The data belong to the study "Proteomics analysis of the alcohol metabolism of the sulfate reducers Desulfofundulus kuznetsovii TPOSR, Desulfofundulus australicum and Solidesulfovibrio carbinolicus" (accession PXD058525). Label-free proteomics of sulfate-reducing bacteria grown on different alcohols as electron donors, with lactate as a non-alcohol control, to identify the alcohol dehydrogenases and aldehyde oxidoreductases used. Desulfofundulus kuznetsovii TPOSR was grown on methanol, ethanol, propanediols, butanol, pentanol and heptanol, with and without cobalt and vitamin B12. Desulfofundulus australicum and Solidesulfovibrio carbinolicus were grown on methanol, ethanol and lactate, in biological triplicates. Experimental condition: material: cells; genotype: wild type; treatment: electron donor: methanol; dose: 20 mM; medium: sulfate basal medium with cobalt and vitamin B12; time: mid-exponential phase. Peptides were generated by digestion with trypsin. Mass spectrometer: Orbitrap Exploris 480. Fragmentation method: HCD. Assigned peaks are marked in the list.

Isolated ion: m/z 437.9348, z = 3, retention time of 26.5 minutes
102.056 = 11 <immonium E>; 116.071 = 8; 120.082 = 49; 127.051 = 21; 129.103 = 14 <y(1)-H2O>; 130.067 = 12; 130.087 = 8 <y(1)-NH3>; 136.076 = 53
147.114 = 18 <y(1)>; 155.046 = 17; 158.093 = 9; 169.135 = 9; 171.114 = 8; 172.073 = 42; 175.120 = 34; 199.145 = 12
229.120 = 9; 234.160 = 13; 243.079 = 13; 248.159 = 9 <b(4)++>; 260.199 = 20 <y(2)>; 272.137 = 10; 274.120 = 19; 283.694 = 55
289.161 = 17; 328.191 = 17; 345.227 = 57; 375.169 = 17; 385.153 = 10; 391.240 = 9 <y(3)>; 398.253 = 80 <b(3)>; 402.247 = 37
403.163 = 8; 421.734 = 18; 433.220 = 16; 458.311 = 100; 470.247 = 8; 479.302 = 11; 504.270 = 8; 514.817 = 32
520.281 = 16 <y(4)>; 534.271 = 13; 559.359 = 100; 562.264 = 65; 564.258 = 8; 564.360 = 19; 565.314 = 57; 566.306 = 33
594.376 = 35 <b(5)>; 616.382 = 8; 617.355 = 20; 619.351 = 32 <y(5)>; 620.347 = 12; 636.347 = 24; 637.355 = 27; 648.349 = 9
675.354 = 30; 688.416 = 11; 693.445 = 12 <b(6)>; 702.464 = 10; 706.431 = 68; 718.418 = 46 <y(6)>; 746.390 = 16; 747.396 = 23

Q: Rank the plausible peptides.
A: LRQPVVVEMLK (99%)
Further peaks fit a co-eluting peptide: RFEELAYLNR [z=3] - y(1) (175.120), y(2) (289.161), y(3) (402.247), b(3) (433.220), b(4) (562.264), y(4) (565.314), y(5) (636.347), b(5) (675.354), b(6) (746.390)